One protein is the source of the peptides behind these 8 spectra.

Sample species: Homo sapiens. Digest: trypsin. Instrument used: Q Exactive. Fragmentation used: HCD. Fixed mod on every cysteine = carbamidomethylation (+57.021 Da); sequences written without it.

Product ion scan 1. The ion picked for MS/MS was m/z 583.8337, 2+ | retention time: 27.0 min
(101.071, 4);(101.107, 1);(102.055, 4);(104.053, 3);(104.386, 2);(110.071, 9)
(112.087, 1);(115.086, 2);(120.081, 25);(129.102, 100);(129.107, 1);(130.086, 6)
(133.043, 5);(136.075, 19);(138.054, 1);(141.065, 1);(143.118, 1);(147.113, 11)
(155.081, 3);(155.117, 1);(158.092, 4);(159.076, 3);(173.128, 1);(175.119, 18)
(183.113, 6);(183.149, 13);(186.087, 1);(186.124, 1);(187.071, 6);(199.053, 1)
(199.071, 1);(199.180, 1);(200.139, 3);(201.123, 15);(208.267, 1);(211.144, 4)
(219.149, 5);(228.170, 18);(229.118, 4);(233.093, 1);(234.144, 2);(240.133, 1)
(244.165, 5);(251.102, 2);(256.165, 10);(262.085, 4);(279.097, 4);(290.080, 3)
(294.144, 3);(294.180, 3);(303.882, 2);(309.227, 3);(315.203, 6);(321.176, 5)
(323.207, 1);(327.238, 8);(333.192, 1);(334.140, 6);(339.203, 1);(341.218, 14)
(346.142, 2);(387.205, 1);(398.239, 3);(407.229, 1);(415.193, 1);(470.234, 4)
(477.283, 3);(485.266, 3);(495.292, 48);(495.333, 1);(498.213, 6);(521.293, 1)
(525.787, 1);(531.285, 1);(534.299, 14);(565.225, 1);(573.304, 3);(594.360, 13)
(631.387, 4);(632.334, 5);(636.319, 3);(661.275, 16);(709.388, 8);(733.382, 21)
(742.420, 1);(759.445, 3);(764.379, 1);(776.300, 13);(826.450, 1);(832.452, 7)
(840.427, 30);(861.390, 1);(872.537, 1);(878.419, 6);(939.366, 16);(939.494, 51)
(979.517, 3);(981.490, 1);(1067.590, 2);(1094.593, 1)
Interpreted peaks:
- y1, 147.113
- y2, 244.165
- y3, 341.218
- y4, 398.239
- y5, 495.292
- y6, 594.360
- y7, 709.388
- y8, 840.427
- y9, 939.494
- y10, 1067.590
- y10^2, 534.299
- b2, 228.170
- b3, 327.238
- b5, 573.304
- b8, 826.450
- y1-18, 129.102
- y1-17, 130.086
- y3-18, 323.207
- y10-17^2, 525.787
- b2-17, 211.144
- b3-18, 309.227
- int VMD, 346.142
- immonium K, 101.107
- immonium M, 104.053
Interpretation: VKVMDVPGPPK
Match probability: 0.99

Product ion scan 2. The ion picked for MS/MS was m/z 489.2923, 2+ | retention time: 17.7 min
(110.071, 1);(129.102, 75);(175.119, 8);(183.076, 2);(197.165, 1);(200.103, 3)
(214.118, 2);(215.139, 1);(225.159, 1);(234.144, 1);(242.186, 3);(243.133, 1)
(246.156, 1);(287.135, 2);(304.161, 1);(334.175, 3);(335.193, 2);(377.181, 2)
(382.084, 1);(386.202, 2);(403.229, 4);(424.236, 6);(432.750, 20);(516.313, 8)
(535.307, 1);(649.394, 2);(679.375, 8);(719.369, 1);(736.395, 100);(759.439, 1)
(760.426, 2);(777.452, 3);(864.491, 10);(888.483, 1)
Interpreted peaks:
- y1, 175.119
- y2, 304.161
- y3, 403.229
- y4, 516.313
- y5, 679.375
- y6, 736.395
- y7, 864.491
- y7^2, 432.750
- b2, 242.186
- y2-17, 287.135
- y3-17, 386.202
- y6-17, 719.369
- y7-17^2, 424.236
- b2-17, 225.159
- int GYI, 334.175
Interpretation: IKGYIVER
Match probability: 0.99

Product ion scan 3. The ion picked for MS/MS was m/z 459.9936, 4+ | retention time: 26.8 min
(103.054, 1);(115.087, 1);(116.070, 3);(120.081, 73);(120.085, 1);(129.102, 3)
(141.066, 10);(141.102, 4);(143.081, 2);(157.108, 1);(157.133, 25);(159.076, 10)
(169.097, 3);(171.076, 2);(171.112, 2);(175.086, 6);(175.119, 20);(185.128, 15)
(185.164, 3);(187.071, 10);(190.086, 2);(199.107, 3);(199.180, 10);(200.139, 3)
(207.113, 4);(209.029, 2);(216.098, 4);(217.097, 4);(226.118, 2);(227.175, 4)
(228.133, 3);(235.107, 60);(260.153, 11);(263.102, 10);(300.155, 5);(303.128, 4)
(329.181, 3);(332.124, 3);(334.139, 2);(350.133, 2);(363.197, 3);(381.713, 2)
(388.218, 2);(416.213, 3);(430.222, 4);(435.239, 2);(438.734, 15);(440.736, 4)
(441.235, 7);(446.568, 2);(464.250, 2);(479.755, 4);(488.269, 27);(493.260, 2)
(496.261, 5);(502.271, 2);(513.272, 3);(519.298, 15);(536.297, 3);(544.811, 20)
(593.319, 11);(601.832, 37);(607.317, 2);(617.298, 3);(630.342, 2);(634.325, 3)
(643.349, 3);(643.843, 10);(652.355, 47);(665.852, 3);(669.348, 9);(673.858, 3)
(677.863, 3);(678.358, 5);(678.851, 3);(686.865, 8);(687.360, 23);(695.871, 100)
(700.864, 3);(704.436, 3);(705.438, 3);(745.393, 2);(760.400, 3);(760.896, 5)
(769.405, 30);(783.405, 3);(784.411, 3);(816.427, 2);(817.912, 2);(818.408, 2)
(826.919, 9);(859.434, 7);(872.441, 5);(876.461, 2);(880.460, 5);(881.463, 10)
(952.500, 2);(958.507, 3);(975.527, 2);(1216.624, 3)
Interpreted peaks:
- y1, 175.119
- y4, 519.298
- y4^2, 260.153
- y5, 634.325
- y6^2, 381.713
- y7, 876.461
- y7^2, 438.734
- y8, 975.527
- y8^2, 488.269
- y9^2, 544.811
- y10^2, 601.832
- y11^2, 652.355
- y11^3, 435.239
- y12^2, 695.871
- y12^3, 464.250
- y13^2, 769.405
- y13^3, 513.272
- y14^2, 826.919
- b2, 185.128
- b3, 300.155
- y1-18, 157.108
- y4-17, 502.271
- y6-17, 745.393
- y7-17, 859.434
- y7-17^2, 430.222
- y8-17, 958.507
- y8-17^2, 479.755
- y9-17^2, 536.297
- y11-18^2, 643.349
- y11-17^2, 643.843
- y12-18^2, 686.865
- y12-17^2, 687.360
- y13-18^2, 760.400
- y13-17^2, 760.896
- y14-18^2, 817.912
- y14-17^2, 818.408
- b11-18^2, 593.319
- a2, 157.133
- int AD-28, 159.076
- int AD, 187.071
- int NL-28, 200.139
- int FS-28, 207.113
- int TN, 216.098
- int FS-18, 217.097
- int NL, 228.133
- int FS, 235.107
- int DF, 263.102
- int STN, 303.128
- int TNL, 329.181
- int DFS-18, 332.124
- int ADF, 334.139
- int DFS, 350.133
- int STNL, 416.213
- immonium F, 120.081
Interpretation: IADFSTNLVNKDSTRR
Match probability: 0.99

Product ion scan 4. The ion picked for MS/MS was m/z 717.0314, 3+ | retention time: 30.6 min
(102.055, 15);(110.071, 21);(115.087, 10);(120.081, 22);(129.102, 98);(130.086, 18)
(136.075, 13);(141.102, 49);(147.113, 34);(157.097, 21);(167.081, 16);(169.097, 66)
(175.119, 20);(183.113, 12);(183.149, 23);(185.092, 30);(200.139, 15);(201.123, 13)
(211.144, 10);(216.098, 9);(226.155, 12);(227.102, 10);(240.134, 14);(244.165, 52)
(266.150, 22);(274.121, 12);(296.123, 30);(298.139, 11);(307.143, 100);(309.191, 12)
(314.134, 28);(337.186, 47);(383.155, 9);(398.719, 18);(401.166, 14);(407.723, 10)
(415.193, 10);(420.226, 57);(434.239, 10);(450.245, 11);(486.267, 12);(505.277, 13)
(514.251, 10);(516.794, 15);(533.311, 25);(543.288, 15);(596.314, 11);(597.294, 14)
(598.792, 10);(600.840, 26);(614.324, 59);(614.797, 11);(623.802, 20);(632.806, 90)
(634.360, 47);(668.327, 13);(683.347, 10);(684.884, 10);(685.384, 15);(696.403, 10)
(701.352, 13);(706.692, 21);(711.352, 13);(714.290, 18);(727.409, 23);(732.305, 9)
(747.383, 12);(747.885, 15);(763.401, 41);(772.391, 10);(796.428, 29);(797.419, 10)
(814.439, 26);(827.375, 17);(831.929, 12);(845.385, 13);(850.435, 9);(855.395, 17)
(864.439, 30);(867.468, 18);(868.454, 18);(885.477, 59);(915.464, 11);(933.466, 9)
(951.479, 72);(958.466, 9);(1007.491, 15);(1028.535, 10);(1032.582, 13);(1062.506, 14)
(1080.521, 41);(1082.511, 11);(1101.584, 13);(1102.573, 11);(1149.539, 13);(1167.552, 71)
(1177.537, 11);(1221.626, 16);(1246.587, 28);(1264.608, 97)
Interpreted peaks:
- y1, 147.113
- y2, 307.143
- y3, 420.226
- y4, 533.311
- y5, 634.360
- y6, 763.401
- y8, 951.479
- y9, 1080.521
- y10, 1167.552
- y11, 1264.608
- y11^2, 632.806
- y12^2, 668.327
- b2, 200.139
- b5, 486.267
- b6, 543.288
- b7, 614.324
- b8, 727.409
- b9, 814.439
- b9^2, 407.723
- b10, 885.477
- y1-18, 129.102
- y1-17, 130.086
- y8-18, 933.466
- y9-18, 1062.506
- y10-18, 1149.539
- y11-18, 1246.587
- y11-18^2, 623.802
- b2-17, 183.113
- b7-18, 596.314
- b7-17, 597.294
- b9-18, 796.428
- b9-17, 797.419
- b9-18^2, 398.719
- b10-18, 867.468
- b10-17, 868.454
- b10-18^2, 434.239
- parent-17^3, 711.352
- int AP-28, 141.102
- int PS-28, 157.097
- int PS-18, 167.081
- int AP, 169.097
- int PS, 185.092
- int IS, 201.123
- int NT, 216.098
- int IC, 274.121
- int PSE-18, 296.123
- int PSE, 314.134
- int PSES, 401.166
- immonium E, 102.055
Interpretation: AKNTAGAISAPSESTETIICK
Match probability: 0.99

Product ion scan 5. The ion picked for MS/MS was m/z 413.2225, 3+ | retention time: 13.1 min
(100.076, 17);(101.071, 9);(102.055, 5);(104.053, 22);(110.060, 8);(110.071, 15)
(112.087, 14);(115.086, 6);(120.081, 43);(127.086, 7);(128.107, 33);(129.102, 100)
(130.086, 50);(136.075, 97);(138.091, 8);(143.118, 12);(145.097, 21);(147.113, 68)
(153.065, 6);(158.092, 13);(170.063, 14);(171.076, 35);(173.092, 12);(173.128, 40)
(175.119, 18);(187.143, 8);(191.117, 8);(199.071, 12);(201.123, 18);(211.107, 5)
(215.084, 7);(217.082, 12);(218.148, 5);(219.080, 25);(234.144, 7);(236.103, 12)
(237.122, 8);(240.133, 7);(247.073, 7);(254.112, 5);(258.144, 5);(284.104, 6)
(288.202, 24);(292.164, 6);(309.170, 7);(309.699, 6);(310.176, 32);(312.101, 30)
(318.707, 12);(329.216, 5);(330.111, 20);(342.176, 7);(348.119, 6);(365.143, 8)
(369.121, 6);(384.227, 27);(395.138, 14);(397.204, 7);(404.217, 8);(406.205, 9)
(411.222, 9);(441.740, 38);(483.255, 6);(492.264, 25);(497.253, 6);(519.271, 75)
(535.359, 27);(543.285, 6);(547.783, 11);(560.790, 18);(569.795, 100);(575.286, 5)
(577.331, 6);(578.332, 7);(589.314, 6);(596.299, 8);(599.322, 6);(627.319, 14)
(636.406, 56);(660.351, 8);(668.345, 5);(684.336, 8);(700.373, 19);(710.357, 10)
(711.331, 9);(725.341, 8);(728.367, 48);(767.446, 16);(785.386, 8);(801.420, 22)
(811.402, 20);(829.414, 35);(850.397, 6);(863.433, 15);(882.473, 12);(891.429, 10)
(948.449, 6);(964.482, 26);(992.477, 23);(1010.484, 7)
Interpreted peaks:
- y1, 147.113
- y2, 310.176
- y3, 411.222
- y5, 596.299
- y6, 711.331
- y9^2, 519.271
- y10^2, 569.795
- b2, 201.123
- b3, 258.144
- y1-18, 129.102
- y1-17, 130.086
- y2-18, 292.164
- y7-17, 850.397
- y10-18^2, 560.790
- b3-18, 240.133
- a2, 173.128
- immonium Q, 101.071
- immonium R-17, 112.087
- immonium Y, 136.075
Interpretation: VTGLRDGQTYK
Match probability: 0.99

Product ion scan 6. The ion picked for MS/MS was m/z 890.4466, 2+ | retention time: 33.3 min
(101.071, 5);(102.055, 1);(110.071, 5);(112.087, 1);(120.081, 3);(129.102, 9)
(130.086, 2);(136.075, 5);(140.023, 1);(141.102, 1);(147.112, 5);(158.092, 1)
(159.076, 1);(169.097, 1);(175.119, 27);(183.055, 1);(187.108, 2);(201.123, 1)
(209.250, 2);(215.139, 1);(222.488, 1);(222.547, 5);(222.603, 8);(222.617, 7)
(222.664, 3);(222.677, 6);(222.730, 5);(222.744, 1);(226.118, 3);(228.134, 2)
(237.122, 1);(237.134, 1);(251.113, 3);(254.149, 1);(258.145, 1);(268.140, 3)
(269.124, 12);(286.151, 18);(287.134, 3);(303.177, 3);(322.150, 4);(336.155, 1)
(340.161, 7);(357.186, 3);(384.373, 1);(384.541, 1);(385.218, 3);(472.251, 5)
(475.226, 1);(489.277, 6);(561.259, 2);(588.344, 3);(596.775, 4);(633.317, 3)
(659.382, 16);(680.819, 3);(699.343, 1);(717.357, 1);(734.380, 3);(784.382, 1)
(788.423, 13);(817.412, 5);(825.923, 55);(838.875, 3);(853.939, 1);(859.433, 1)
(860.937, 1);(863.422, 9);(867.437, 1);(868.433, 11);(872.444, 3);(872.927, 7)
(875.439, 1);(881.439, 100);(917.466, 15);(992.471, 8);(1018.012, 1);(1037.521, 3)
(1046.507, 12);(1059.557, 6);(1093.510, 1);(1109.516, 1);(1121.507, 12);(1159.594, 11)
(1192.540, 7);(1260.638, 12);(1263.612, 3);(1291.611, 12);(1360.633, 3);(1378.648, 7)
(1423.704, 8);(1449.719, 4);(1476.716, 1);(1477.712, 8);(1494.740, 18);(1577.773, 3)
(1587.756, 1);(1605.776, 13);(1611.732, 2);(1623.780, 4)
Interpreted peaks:
- y1, 175.119
- y2, 303.177
- y4, 489.277
- y5, 588.344
- y6, 659.382
- y7, 788.423
- y8, 917.466
- y9, 1046.507
- y10, 1159.594
- y11, 1260.638
- y12, 1423.704
- y13, 1494.740
- y14^2, 825.923
- b2, 286.151
- b3, 357.186
- b6, 734.380
- b7, 863.422
- b8, 992.471
- b9, 1121.507
- b9^2, 561.259
- b10, 1192.540
- b10^2, 596.775
- b11, 1291.611
- b12, 1378.648
- b13, 1477.712
- b14, 1605.776
- y1-17, 158.092
- y3-17, 385.218
- y4-17, 472.251
- y13-18, 1476.716
- y14-17^2, 817.412
- b2-18, 268.140
- b2-17, 269.124
- b3-17, 340.161
- b6-17, 717.357
- b12-18, 1360.633
- b12-18^2, 680.819
- b14-18, 1587.756
- a1, 102.055
- a9, 1093.510
- a11, 1263.612
- a13, 1449.719
- a14, 1577.773
- parent-18^2, 881.439
- int VS-18, 169.097
- int VS, 187.108
- int TL, 215.139
- int VQ, 228.134
- int AVS, 258.145
- int AYT, 336.155
- immonium Q, 101.071
- immonium R-17, 112.087
- immonium Y, 136.075
Interpretation: ERAYTLEEEAVSVQR
Match probability: 0.99

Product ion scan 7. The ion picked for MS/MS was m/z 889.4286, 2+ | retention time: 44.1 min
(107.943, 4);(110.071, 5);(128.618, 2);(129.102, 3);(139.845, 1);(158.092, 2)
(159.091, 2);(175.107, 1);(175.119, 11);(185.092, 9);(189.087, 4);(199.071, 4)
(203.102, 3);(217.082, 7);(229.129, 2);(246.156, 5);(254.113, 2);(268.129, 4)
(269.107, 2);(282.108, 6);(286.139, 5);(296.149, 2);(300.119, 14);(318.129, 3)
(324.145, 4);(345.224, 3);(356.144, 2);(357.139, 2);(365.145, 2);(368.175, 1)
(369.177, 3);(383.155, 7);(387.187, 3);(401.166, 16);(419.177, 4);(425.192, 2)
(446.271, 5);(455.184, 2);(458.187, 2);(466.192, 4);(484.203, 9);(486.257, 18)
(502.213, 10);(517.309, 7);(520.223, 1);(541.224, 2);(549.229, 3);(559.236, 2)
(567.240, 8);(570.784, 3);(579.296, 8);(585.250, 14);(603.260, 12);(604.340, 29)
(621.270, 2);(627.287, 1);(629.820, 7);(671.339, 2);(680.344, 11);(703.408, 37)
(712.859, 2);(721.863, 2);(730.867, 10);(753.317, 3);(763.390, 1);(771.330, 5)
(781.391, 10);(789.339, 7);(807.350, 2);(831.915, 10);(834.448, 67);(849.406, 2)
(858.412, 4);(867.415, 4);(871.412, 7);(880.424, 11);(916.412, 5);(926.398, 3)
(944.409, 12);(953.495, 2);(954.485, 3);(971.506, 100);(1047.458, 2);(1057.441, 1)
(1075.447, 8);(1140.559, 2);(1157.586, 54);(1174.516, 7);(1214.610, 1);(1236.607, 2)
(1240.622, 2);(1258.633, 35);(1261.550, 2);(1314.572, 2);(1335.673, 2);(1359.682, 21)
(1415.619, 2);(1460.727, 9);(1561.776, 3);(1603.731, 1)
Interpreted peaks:
- y1, 175.119
- y2, 246.156
- y3, 345.224
- y4, 446.271
- y5, 517.309
- y6, 604.340
- y7, 703.408
- y8, 834.448
- y9, 971.506
- y9^2, 486.257
- y10, 1157.586
- y10^2, 579.296
- y11, 1258.633
- y11^2, 629.820
- y12, 1359.682
- y12^2, 680.344
- y13, 1460.727
- y13^2, 730.867
- y14, 1561.776
- y14^2, 781.391
- y15^2, 831.915
- b2, 217.082
- b3, 318.129
- b4, 419.177
- b5, 520.223
- b6, 621.270
- b7, 807.350
- b8, 944.409
- b9, 1075.447
- b10, 1174.516
- b11, 1261.550
- b15, 1603.731
- y1-17, 158.092
- y2-17, 229.129
- y9-18, 953.495
- y9-17, 954.485
- y10-17, 1140.559
- y10-17^2, 570.784
- y11-18, 1240.622
- y12-18^2, 671.339
- y13-18^2, 721.863
- b2-18, 199.071
- b3-18, 300.119
- b4-18, 401.166
- b5-18, 502.213
- b6-18, 603.260
- b7-18, 789.339
- b8-18, 926.398
- b9-18, 1057.441
- b12-18, 1314.572
- b13-18, 1415.619
- a2, 189.087
- a8, 916.412
- a9, 1047.458
- parent-18^2, 880.424
- int TT-28, 175.107
- int TT-18, 185.092
- int TT, 203.102
- int HM, 269.107
- int WH-28, 296.149
- int WH, 324.145
- int HMV, 368.175
- int TWH, 425.192
- int WHM, 455.184
- immonium H, 110.071
- immonium W, 159.091
Interpretation: DTTTTTWHMVSATVAR
Match probability: 0.99

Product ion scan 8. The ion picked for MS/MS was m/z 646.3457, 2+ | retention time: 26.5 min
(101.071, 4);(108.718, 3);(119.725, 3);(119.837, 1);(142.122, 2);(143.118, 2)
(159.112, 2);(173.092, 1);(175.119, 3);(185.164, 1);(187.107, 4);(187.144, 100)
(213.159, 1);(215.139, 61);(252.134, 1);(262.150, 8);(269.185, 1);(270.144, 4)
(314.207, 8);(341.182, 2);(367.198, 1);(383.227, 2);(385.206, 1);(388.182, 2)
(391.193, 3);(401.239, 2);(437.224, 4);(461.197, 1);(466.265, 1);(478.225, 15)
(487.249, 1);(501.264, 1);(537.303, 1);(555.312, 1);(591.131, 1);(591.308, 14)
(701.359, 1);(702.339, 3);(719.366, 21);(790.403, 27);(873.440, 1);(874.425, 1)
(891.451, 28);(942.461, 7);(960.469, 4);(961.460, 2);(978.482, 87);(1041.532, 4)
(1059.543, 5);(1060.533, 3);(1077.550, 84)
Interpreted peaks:
- y1, 175.119
- y2, 262.150
- y3, 391.193
- y4, 478.225
- y5, 591.308
- y6, 719.366
- y7, 790.403
- y8, 891.451
- y9, 978.482
- y10, 1077.550
- b2, 215.139
- b3, 314.207
- b4, 401.239
- y4-17, 461.197
- y6-18, 701.359
- y6-17, 702.339
- y8-18, 873.440
- y8-17, 874.425
- y8-18^2, 437.224
- y9-18, 960.469
- y9-17, 961.460
- y10-18, 1059.543
- y10-17, 1060.533
- b4-18, 383.227
- b6-18, 555.312
- a2, 187.144
- int VS-28, 159.112
- int TA, 173.092
- int IV-28, 185.164
- int VS, 187.107
- int IV, 213.159
- int STAQ, 388.182
- immonium Q, 101.071
Interpretation: TIVSTAQISESR
Match probability: 0.99

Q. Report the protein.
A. Titin (TTN, Q8WZ42).